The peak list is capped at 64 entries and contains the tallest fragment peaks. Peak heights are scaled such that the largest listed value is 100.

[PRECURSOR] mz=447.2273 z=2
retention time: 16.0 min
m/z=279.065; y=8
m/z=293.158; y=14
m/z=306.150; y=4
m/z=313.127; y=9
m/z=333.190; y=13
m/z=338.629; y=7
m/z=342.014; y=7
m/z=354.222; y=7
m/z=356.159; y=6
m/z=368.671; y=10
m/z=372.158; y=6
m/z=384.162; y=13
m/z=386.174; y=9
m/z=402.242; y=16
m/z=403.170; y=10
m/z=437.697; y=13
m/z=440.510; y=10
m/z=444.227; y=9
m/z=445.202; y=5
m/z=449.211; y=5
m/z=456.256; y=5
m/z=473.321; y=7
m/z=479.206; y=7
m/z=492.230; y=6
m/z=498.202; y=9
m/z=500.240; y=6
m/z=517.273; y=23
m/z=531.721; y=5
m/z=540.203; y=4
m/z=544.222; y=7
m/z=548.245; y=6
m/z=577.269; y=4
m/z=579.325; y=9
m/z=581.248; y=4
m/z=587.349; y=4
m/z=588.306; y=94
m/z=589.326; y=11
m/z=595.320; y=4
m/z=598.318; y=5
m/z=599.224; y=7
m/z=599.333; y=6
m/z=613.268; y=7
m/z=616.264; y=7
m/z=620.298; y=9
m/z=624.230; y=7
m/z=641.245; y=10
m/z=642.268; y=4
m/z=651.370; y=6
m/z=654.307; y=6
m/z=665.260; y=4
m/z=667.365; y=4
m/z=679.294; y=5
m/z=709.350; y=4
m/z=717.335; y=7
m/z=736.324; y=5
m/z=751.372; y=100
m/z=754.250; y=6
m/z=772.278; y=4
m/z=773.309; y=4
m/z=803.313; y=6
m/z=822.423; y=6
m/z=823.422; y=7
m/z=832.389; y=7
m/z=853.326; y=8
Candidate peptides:
1) AAYADNLR 0.50
2) AAYADNIR 0.50
The sequence fits with Ile and with Leu.
Observed mass: 892.440 Da
Annotation, assuming the first: 751.37 is y6, 588.31 is y5, 517.27 is y4, 402.24 is y3, 500.24 is y4-NH3, 822.42 is y7, 306.15 is b3

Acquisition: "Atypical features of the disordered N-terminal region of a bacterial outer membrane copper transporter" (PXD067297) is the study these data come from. In terms of species, the sample is from Caulobacter vibrioides NA1000. Sample details: strain: NA1000; medium: PYE. The sample was digested using trypsin. The measurements were made on timsTOF Pro.